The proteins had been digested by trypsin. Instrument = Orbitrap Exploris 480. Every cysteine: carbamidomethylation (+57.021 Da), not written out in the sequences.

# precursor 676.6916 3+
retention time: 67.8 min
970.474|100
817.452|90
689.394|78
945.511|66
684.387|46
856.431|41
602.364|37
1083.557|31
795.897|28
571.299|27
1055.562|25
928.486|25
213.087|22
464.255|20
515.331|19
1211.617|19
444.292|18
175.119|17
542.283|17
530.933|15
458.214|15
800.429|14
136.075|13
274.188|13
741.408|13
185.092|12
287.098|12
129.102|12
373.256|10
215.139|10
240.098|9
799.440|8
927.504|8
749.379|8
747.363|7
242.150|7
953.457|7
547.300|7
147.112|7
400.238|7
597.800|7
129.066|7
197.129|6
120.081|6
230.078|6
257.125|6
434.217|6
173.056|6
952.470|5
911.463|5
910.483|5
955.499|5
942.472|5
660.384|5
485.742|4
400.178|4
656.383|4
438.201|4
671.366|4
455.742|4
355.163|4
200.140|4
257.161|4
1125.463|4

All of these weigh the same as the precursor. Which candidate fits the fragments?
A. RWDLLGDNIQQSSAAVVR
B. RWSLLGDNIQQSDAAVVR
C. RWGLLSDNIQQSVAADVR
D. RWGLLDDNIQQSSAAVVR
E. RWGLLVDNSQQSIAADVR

A, peptide RWDLLGDNIQQSSAAVVR. The b and y ion matches total 19 for A, 8 for B, 4 for C, 16 for D and 2 for E.

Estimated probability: 0.99
Peak assignments: 175.119 is y(1), 274.188 is y(2), 373.256 is y(3), 444.292 is y(4), 515.331 is y(5), 602.364 is y(6), 689.394 is y(7), 817.452 is y(8), 945.511 is y(9), 458.214 is b(3), 571.299 is b(4), 684.387 is b(5), 741.408 is b(6), 856.431 is b(7), 970.474 is b(8), 485.742 is b(8)++, 1083.557 is b(9), 542.283 is b(9)++, 1211.617 is b(10), 257.161 is y(2)-NH3, 799.440 is y(8)-H2O, 800.429 is y(8)-NH3, 927.504 is y(9)-H2O, 928.486 is y(9)-NH3, 464.255 is y(9)-H2O++, 952.470 is b(8)-H2O, 597.800 is b(10)-NH3++, 656.383 is a(5), 1055.562 is a(9), 173.056 is int GD, 230.078 is int DN, 242.150 is int IQ, 257.125 is int QQ, 287.098 is int GDN
Another precursor seems to contribute: GPQYYHYESPM[+15.9949]ILAMGR (3+), giving 434.217 is y(4), 547.300 is y(5), 660.384 is y(6), 1125.463 is b(9)